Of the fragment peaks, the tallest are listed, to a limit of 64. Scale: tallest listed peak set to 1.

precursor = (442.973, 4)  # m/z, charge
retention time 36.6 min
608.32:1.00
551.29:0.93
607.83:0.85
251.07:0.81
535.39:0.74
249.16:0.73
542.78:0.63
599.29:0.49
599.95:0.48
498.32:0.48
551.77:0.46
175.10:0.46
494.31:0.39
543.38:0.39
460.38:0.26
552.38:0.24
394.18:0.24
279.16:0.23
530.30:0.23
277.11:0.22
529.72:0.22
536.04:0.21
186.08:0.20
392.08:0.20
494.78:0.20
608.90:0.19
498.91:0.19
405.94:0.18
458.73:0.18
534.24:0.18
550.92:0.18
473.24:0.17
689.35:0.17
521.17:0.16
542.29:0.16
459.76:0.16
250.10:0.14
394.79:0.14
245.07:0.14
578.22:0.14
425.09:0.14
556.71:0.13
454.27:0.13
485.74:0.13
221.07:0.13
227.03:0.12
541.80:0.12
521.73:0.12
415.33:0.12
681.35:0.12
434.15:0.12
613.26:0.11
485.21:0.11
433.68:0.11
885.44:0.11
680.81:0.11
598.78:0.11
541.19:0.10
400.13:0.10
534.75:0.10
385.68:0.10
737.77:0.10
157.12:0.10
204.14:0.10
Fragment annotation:
y10++ 608.32
y9++ 551.29
b9++ 535.39
a2 249.16
y12+++ 498.32
y1 175.10
y8++ 494.31
b2 277.11
b3 392.08
y7++ 458.73
y11++ 689.35
b10++ 613.26
Ranked matches:
#1 FEDYLNAESRVNRR, very high, 99%
Formula: C75H117N25O25
Calculated monoisotopic mass: 1767.8652 Da
Intensity explained: 34%
Bond coverage: 9 of 13
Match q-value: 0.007
From protein: Septin-7 (SEPTIN7, Q16181)
Position in protein: 138-151
Species: Homo sapiens
Measured neutral mass: 1767.863 Da
Order not shown by the fragments: F1-E2, E8-S9, V11-R13

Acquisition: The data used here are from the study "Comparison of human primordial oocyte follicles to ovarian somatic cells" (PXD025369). Biological source: Homo sapiens. Sample details: clinical group: ovarian surgery patients. Cleavage enzyme: trypsin. These are HCD spectra acquired on Orbitrap Eclipse. Fragment masses are of low resolution, good to about 0.5 m/z.